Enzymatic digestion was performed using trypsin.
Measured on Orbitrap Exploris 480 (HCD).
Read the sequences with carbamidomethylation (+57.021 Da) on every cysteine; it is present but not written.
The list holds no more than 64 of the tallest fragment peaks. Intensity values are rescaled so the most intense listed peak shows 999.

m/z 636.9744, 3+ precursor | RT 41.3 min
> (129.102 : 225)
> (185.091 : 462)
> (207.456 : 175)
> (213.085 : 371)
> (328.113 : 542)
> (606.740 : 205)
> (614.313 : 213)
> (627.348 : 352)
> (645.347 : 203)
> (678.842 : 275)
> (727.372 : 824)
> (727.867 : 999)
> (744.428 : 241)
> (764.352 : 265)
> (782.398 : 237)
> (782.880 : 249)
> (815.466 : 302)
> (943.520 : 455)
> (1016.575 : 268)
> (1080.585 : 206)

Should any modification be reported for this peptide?
Nope.

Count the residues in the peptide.
16 residues in total.

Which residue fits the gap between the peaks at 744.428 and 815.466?
Taking the difference yields 71.038, in agreement with alanine (A), residue mass 71.037.

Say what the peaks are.
645.347 → y5
744.428 → y6
815.466 → y7
943.520 → y8
1080.585 → y9
678.842 → y11^2
727.372 → y12^2
213.085 → b2
328.113 → b3
627.348 → y5-H2O
782.398 → y13-H2O^2
782.880 → y13-NH3^2
185.091 → a2

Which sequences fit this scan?
1. DPDQPEFHQAVEEVLR [0.99]

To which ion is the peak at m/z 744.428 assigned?
mz=744.428; ion=y6; description=the last 6 residues (VEEVLR), charge 1+